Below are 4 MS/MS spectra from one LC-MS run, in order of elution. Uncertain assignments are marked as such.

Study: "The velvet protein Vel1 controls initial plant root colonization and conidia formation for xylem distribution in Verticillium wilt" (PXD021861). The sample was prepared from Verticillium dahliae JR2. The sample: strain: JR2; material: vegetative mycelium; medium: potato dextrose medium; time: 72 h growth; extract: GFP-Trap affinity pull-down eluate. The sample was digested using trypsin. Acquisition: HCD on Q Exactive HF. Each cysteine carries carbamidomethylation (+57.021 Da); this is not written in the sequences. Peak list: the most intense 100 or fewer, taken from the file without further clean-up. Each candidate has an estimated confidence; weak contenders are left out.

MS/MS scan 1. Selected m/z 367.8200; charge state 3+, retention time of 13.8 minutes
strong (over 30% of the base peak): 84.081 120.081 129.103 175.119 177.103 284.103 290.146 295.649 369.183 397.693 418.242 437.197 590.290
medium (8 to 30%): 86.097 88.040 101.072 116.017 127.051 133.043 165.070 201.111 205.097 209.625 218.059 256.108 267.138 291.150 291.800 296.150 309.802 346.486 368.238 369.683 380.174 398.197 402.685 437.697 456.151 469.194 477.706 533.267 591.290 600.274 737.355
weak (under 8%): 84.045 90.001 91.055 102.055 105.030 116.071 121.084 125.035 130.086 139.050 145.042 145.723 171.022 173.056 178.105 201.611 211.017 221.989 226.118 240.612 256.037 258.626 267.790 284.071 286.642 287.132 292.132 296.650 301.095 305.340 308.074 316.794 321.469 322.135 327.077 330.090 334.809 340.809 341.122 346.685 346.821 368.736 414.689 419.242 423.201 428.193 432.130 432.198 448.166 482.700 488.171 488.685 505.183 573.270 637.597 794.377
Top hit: M[+15.9949]CGFGDKDR (confident, 99%)
Cleavages seen: 8 of 8
Neutral mass: 1100.438 Da
Interpreted peaks:
immonium K-NH3	84.081
immonium D	88.040
immonium F	120.081
immonium F+i	121.084
immonium C(cam)	133.043
int. GD	173.056
y(1)	175.119
int. GF-CO	177.103
int. GF-CO+i	178.105
y(3)-NH3²⁺	201.111
y(3)-NH3²⁺+i	201.611
int. GF	205.097
y(3)²⁺	209.625
int. CG	218.059
y(4)-NH3²⁺	258.626
y(4)²⁺	267.138
y(5)-H2O²⁺	286.642
y(5)-NH3²⁺	287.132
y(2)	290.146
y(2)+i	291.150
y(5)²⁺	295.649
y(5)²⁺+i	296.150
y(5)²⁺+2i	296.650
b(3)-CH4SO	301.095
b(2)	308.074
p-CH4SO³⁺	346.486
p-CH4SO³⁺+i	346.821
y(7)²⁺	397.693
y(7)²⁺+i	398.197
y(3)	418.242
y(3)+i	419.242
b(4)-CH4SO	448.166
y(8)-NH3²⁺	469.194
y(8)²⁺	477.706
b(5)-CH4SO	505.183
y(4)	533.267
y(5)	590.290
y(5)+i	591.290
y(6)	737.355
y(7)	794.377

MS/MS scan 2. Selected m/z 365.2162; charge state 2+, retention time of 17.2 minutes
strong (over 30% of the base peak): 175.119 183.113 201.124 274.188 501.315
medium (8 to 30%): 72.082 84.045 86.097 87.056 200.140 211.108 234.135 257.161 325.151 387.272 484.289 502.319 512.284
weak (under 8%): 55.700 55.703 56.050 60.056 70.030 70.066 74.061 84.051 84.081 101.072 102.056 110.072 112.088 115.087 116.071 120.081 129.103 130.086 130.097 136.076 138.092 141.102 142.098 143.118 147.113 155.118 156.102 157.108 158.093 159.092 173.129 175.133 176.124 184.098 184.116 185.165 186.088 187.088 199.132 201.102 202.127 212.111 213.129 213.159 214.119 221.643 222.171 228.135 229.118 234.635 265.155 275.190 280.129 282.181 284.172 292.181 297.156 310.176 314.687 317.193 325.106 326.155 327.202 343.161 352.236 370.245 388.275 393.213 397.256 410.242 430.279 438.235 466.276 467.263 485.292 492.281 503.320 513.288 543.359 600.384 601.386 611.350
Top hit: DIGGIVR (possible, 50%)
Neutral mass: 728.418 Da
Interpreted peaks:
immonium V	72.082
immonium L/I	86.097
immonium R-NH3	112.088
y(1)-H2O	157.108
y(1)-NH3	158.093
y(1)	175.119
y(1)+i	176.124
int. IV-CO	185.165
a(2)	201.124
a(2)+i	202.127
b(2)-H2O	211.108
b(2)-H2O+i	212.111
int. IV	213.159
int. IGG	228.135
b(2)	229.118
y(2)-NH3	257.161
y(2)	274.188
y(2)+i	275.190
b(4)-H2O	325.151
b(4)-H2O+i	326.155
int. GGIV	327.202
b(4)	343.161
y(3)-NH3	370.245
y(3)	387.272
y(3)+i	388.275
b(5)-H2O	438.235
y(5)-NH3	484.289
y(5)-NH3+i	485.292
y(5)	501.315
y(5)+i	502.319
y(5)+2i	503.320

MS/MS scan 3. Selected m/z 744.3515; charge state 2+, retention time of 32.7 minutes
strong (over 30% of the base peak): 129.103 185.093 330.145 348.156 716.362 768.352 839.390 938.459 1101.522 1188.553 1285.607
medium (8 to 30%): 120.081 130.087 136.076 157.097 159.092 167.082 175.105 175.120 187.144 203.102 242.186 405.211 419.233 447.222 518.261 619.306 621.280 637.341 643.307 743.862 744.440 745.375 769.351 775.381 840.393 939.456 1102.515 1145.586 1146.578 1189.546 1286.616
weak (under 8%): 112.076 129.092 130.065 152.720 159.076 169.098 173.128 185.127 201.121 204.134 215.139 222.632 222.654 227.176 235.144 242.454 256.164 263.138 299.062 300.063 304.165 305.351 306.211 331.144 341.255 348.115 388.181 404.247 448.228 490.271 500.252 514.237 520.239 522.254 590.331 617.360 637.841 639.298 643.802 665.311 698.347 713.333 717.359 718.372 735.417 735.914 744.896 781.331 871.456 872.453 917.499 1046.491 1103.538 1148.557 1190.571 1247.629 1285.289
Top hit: no peptide assigned
Neutral mass: 1486.688 Da

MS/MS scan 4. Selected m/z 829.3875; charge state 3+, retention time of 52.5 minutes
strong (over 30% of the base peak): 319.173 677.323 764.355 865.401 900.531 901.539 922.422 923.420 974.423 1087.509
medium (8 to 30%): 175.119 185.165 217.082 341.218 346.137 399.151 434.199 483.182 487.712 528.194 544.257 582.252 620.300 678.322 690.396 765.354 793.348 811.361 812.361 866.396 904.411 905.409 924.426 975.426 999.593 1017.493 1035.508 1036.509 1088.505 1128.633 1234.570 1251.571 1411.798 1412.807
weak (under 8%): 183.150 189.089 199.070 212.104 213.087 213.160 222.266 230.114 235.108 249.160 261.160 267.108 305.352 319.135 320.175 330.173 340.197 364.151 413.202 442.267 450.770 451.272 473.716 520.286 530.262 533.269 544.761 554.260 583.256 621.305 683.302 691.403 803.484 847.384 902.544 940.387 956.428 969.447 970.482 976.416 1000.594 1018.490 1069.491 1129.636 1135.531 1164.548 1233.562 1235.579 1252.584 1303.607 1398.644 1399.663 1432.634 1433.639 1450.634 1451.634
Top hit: no peptide assigned
Neutral mass: 2485.141 Da